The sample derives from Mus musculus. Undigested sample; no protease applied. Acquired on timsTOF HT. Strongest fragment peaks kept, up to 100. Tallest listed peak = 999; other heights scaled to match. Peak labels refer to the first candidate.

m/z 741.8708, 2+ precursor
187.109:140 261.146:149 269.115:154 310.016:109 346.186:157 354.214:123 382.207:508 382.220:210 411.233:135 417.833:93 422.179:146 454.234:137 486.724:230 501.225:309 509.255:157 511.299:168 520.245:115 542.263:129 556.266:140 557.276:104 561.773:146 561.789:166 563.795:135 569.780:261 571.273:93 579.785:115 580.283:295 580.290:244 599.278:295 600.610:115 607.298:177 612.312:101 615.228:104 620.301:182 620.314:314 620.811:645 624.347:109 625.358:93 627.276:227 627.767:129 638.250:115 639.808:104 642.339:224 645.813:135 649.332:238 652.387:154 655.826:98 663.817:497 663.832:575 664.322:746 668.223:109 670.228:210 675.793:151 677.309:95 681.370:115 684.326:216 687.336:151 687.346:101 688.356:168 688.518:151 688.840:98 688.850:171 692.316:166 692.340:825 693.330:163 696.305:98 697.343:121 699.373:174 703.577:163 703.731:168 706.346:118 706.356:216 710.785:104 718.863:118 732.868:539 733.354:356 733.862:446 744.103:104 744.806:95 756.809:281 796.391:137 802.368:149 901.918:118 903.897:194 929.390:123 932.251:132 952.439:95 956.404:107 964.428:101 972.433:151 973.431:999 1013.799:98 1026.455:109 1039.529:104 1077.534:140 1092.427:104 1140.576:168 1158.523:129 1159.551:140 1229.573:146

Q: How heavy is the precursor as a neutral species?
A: Applying (m/z − 1.00728) × 2 yields 1481.727 Da.

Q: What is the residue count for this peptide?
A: 16 residues long.

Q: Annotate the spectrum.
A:
187.11,y2
687.35,y7
802.37,y8
973.43,y10
579.79,y12^2
1229.57,y13
663.82,y14^2
692.34,y15^2
382.21,b5
624.35,b7
681.37,b8
796.39,b9
569.78,b12^2
620.30,b13^2
697.34,b15^2
956.40,y10-NH3
542.26,y11-H2O^2
571.27,y12-NH3^2
639.81,b14-H2O^2
688.84,b15-NH3^2
354.21,a5
732.87,p-H2O^2
733.35,p-NH3^2
664.32,y14^2 13C
733.86,p-NH3^2 13C

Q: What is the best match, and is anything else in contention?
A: VGPAGKNGDRGETGPA [99%]

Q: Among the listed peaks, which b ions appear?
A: b5, b7, b8, b9, b12, b13 and b15.